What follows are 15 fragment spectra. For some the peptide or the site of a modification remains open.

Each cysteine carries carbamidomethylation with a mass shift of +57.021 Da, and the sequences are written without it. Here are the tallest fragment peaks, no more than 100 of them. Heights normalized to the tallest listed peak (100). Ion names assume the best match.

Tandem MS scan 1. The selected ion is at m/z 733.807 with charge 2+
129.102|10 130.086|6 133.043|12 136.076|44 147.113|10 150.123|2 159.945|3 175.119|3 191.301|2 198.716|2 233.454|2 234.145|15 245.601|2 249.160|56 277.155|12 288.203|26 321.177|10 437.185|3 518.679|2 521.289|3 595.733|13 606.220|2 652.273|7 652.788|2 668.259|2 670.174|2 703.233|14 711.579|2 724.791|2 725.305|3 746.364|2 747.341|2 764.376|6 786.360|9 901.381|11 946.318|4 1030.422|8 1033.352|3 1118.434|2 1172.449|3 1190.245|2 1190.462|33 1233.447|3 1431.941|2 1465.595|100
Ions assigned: 133.043 is immonium C(cam) | 136.076 is immonium Y | 175.119 is y1 | 249.160 is a2 | 277.155 is b2 | 437.185 is y3 | 595.733 is y9 2+ | 668.259 is y10-H2O 2+ | 1030.422 is b8 | 1172.449 is y9-H2O | 1190.462 is y9
Call: LYDFFPSCDM(ox)R
Posterior probability: 90%
Other possibilities: none
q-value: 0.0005

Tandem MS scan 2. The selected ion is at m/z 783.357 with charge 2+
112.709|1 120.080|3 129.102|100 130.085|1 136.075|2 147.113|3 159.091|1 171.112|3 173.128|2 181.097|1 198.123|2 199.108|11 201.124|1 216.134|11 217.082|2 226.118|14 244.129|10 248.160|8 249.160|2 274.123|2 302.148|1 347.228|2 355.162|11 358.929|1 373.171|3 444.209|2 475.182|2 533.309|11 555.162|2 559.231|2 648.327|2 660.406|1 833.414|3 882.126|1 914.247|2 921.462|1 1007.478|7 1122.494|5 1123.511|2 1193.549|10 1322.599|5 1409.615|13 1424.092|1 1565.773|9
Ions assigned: 129.102 is y1-H2O | 130.085 is y1-NH3 | 147.113 is y1 | 248.160 is y2 | 355.162 is b3-H2O | 373.171 is b3 | 444.209 is b4 | 1193.549 is y11
Call: KEDAKGMEDEGQTK
Posterior probability: 80%
Other possibilities: KDEAKGMEDEGQTK 10%

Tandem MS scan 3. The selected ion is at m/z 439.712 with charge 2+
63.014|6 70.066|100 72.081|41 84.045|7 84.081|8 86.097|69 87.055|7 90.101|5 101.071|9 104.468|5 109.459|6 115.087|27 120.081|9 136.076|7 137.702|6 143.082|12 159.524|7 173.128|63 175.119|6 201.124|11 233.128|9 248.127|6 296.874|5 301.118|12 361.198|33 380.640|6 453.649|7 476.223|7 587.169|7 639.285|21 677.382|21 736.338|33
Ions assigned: 70.066 is immonium P | 115.087 is a2 | 136.076 is immonium Y | 143.082 is b2 | 175.119 is y1 | 361.198 is y2 | 476.223 is y3 | 639.285 is y4 | 736.338 is y5
Call: AAPYDWR
Posterior probability: 99%
Other possibilities: none
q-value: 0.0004

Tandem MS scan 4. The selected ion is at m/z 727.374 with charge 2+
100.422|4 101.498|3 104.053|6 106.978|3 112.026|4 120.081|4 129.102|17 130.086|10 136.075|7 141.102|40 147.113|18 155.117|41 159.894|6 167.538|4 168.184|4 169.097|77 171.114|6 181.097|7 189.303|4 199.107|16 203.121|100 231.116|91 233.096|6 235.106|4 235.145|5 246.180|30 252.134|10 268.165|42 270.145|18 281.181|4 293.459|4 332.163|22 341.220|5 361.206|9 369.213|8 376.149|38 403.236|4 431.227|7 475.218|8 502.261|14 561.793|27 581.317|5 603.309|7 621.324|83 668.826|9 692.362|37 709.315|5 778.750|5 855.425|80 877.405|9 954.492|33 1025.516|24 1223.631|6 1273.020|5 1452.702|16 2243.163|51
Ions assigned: 104.053 is immonium M | 129.102 is y1-H2O | 130.086 is y1-NH3 | 136.075 is immonium Y | 141.102 is int. PA-CO | 147.113 is y1 | 169.097 is int. PA | 171.114 is int. AV | 181.097 is int. TP-H2O | 199.107 is int. TP | 203.121 is a2 | 231.116 is b2 | 233.096 is int. MT | 235.106 is int. YA | 246.180 is y2 | 252.134 is int. TPA-H2O | 268.165 is int. PAV | 270.145 is int. TPA | 332.163 is b3 | 361.206 is y3 | 369.213 is int. TPAV | 376.149 is int. PYD | 431.227 is int. PAVY | 475.218 is int. PYDV | 561.793 is y10 2+ | 581.317 is b6-H2O | 603.309 is y5-H2O | 621.324 is y5 | 668.826 is y12-H2O 2+ | 692.362 is y6 | 855.425 is y7 | 954.492 is y8 | 1223.631 is y11
Call: VMTPAVYAPYDVK
Posterior probability: 99%
Other possibilities: none
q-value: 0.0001

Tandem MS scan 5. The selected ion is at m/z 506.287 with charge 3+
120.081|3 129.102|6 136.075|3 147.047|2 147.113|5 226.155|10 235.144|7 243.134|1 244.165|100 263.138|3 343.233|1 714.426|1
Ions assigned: 120.081 is immonium F | 129.102 is y1-H2O | 147.113 is y1 | 714.426 is y6
Call: NSIELFVSPINRK
Posterior probability: 60%
Other possibilities: KKQGVGDTGAAFIPK 15%

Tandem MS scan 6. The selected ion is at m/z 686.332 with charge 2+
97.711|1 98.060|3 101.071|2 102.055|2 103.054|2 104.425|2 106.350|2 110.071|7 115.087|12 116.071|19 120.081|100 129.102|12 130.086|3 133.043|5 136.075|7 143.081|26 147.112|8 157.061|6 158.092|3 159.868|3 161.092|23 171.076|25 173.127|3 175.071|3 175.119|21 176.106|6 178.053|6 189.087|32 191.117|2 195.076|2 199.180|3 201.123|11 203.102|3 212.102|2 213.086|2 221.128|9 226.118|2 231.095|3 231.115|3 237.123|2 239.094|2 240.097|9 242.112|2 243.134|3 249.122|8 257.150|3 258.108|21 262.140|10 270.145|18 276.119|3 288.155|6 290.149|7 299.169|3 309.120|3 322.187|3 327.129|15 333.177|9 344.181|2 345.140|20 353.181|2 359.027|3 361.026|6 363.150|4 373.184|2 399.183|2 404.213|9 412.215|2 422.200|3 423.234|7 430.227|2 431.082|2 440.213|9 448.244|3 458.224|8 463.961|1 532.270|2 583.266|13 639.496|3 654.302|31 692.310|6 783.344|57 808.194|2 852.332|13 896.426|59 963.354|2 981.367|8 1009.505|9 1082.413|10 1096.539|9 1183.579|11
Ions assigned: 158.092 is y1-NH3 | 161.092 is a2 | 171.076 is b2-H2O | 175.119 is y1 | 189.087 is b2 | 258.108 is b3-H2O | 276.119 is b3 | 345.140 is b4-H2O | 363.150 is b4 | 1009.505 is y9 | 1096.539 is y10 | 1183.579 is y11
Call: TSSSRSSSRSSSR
Posterior probability: 90%
Other possibilities: none
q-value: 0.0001

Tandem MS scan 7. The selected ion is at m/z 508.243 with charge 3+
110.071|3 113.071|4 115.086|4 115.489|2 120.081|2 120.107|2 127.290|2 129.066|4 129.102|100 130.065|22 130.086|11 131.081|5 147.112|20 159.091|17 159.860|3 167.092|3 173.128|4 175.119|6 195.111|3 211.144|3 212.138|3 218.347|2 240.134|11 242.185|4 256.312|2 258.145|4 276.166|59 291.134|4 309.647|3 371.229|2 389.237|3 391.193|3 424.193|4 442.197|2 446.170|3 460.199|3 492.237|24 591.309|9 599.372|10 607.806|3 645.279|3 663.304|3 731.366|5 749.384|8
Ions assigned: 159.091 is immonium W | 175.119 is y1 | 240.134 is int. GTV-H2O | 258.145 is int. GTV | 276.166 is y2 | 391.193 is y3 | 442.197 is b4-H2O | 460.199 is b4 | 492.237 is y4 | 591.309 is y5 | 731.366 is y7-H2O | 749.384 is y7
Call: KDESWQGTVTDTR
Posterior probability: 98%
Other possibilities: none
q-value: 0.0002

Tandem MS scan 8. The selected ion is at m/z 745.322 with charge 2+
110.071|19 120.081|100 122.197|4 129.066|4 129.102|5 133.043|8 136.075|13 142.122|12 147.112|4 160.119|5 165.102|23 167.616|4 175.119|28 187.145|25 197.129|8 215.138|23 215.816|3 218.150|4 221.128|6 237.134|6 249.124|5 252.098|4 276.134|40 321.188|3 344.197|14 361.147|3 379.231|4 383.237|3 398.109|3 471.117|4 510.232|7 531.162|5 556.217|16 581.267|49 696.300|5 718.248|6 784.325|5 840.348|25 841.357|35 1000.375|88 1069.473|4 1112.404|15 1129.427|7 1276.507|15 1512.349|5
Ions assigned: 120.081 is immonium F | 129.066 is int. AG | 133.043 is immonium C(cam) | 136.075 is immonium Y | 175.119 is y1 | 187.145 is a2 | 197.129 is b2-H2O | 215.138 is b2 | 221.128 is int. TF-CO | 249.124 is int. TF | 276.134 is int. FQ | 344.197 is b3-H2O | 510.232 is y4 | 581.267 is y5 | 696.300 is y6 | 840.348 is y8 | 1000.375 is y9
Call: LTFQCGSDAGYDR
Posterior probability: 99%
Other possibilities: none
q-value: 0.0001

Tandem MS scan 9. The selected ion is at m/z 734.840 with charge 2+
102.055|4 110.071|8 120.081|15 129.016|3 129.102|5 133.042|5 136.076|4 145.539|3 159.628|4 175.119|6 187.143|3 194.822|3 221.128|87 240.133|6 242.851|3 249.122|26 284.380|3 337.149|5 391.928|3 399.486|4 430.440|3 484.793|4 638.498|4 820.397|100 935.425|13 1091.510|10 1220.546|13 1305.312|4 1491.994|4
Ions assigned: 102.055 is immonium E | 120.081 is immonium F | 175.119 is y1 | 221.128 is a2 | 249.122 is b2 | 820.397 is y7 | 935.425 is y8 | 1091.510 is y10 | 1220.546 is y11
Call: TFEGVDPQTTSMR
Posterior probability: 90%
Other possibilities: none
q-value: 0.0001

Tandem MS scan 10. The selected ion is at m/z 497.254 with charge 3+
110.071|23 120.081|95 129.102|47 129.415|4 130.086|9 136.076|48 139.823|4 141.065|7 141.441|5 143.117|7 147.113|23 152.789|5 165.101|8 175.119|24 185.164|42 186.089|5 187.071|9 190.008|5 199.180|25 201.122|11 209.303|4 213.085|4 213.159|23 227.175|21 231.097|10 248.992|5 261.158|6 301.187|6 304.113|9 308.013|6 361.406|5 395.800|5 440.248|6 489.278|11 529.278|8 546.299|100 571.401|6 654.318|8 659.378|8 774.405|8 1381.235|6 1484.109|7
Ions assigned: 175.119 is y1 | 185.164 is a2 | 213.159 is b2 | 304.113 is int. SDT | 489.278 is y4 | 529.278 is y5-NH3 | 546.299 is y5 | 659.378 is y6 | 774.405 is y7
Call: VISDTEADIGSNLR
Posterior probability: 90%
Other possibilities: none
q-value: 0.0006

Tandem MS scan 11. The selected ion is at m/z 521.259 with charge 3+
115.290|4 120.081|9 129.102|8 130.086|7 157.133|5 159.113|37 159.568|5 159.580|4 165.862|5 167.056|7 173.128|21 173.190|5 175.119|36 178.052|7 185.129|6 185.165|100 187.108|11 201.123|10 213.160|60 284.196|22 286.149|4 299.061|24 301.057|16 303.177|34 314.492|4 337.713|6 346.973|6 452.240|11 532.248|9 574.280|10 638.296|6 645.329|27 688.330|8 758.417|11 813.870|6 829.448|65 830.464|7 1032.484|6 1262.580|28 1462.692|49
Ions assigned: 159.113 is a2 | 175.119 is y1 | 187.108 is b2 | 337.713 is y5 2+ | 452.240 is y7 2+ | 574.280 is y9 2+ | 688.330 is y11 2+ | 1262.580 is y10 | 1462.692 is y12
Call: VSLDEDNDRLMVR
Posterior probability: 99%
Other possibilities: none
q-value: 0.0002

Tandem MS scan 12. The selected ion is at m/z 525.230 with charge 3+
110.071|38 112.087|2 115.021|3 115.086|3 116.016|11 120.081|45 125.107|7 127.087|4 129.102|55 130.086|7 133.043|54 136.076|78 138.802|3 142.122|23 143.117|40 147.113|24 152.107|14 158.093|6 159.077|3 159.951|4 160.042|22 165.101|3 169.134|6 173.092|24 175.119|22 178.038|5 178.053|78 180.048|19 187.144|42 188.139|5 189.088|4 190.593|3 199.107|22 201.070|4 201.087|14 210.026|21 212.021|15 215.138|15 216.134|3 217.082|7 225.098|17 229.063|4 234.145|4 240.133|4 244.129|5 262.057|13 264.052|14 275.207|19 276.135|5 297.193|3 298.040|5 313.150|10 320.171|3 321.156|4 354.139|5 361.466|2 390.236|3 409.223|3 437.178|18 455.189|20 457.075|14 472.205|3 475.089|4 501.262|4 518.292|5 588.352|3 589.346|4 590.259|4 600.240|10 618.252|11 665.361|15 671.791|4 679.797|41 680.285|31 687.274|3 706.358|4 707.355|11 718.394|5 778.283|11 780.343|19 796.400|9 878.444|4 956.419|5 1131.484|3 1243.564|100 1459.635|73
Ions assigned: 110.071 is immonium H | 120.081 is immonium F | 129.102 is y1-H2O | 130.086 is y1-NH3 | 133.043 is immonium C(cam) | 136.076 is immonium Y | 147.113 is y1 | 225.098 is b2 | 275.207 is y2 | 354.139 is b3 | 390.236 is y3 | 437.178 is b4-H2O | 455.189 is b4 | 501.262 is y4-NH3 | 518.292 is y4 | 590.259 is a5 | 600.240 is b5-H2O | 618.252 is b5 | 665.361 is y5 | 778.283 is b6 | 796.400 is y6
Call: HSETYCMFQDKK
Posterior probability: 99%
Other possibilities: none
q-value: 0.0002

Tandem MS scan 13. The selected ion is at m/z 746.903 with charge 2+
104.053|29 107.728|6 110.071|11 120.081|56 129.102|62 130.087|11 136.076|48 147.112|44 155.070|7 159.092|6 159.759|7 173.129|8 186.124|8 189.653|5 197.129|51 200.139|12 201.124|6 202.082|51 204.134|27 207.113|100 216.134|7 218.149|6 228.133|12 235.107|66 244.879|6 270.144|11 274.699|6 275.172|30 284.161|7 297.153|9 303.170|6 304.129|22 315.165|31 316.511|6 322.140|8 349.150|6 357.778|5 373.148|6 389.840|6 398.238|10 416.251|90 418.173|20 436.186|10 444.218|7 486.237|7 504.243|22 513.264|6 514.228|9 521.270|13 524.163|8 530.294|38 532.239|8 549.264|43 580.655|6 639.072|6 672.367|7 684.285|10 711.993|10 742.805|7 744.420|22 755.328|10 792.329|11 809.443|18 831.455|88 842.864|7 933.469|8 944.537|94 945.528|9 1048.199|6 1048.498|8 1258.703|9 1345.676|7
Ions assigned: 120.081 is immonium F | 129.102 is y1-H2O | 130.087 is y1-NH3 | 147.112 is y1 | 200.139 is y2-H2O | 201.124 is y2-NH3 | 202.082 is int. SN | 207.113 is a2 | 218.149 is y2 | 228.133 is int. NI | 235.107 is b2 | 270.144 is int. PTA | 297.153 is int. SNI-H2O | 304.129 is b3-H2O | 315.165 is int. SNI | 322.140 is b3 | 349.150 is int. FSN | 398.238 is y4-H2O | 416.251 is y4 | 418.173 is b4-H2O | 436.186 is b4 | 513.264 is y5-NH3 | 521.270 is a5 | 530.294 is y5 | 532.239 is b5-NH3 | 549.264 is b5 | 744.420 is y7 | 831.455 is y8 | 944.537 is y9 | 1258.703 is y12
Call: SFSNIISTLNPTAK
Posterior probability: 99%
Other possibilities: none
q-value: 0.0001

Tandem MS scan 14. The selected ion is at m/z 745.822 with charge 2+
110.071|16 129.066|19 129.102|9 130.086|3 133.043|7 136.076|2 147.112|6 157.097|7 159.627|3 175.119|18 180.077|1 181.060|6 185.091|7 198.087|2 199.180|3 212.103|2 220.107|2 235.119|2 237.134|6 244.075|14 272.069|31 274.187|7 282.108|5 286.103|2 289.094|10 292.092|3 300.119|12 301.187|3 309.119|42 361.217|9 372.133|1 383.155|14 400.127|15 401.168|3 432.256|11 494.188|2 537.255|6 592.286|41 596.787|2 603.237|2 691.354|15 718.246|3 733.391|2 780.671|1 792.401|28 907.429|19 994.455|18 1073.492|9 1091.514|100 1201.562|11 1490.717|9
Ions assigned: 133.043 is immonium C(cam) | 157.097 is int. PS-CO | 175.119 is y1 | 185.091 is int. PS | 244.075 is a2 | 272.069 is b2 | 274.187 is y2 | 282.108 is int. PSD-H2O | 289.094 is int. CQ | 300.119 is int. PSD | 361.217 is y3 | 372.133 is a3 | 400.127 is b3 | 401.168 is int. PSDT | 432.256 is y4 | 537.255 is y10-H2O 2+ | 592.286 is y5 | 691.354 is y6 | 792.401 is y7 | 907.429 is y8 | 994.455 is y9 | 1073.492 is y10-H2O | 1091.514 is y10 | 1201.562 is y11-H2O
Call: (pyro)-QCQPSDTVCASVR
Posterior probability: 99%
Other possibilities: none
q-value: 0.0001

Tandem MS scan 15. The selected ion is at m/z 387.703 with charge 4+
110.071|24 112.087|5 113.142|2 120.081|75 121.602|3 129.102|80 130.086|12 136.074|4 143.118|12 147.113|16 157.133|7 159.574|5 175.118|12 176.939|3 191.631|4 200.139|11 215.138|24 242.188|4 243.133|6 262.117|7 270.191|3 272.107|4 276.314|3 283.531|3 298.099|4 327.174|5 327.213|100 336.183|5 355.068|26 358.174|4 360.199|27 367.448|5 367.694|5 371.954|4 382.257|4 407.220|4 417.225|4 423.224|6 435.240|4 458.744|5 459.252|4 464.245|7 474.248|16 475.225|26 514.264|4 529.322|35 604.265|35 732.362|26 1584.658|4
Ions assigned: 110.071 is immonium H | 112.087 is immonium R-NH3 | 120.081 is immonium F | 129.102 is y1-H2O | 130.086 is y1-NH3 | 147.113 is y1 | 270.191 is b2 | 327.213 is b3 | 407.220 is y6 2+ | 417.225 is y3-H2O | 435.240 is y3 | 464.245 is y7 2+ | 474.248 is b4
Call: RLGM(ox)FNIQHCKK
Posterior probability: 99%
Other possibilities: none
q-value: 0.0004

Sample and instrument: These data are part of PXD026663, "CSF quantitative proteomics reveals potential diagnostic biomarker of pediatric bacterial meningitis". Material from Homo sapiens was analysed. Peptides were generated by digestion with trypsin. Data were collected on Q Exactive. These are deconvoluted peaks, so an ion of higher charge, the precursor included, can appear at its 1+ m/z.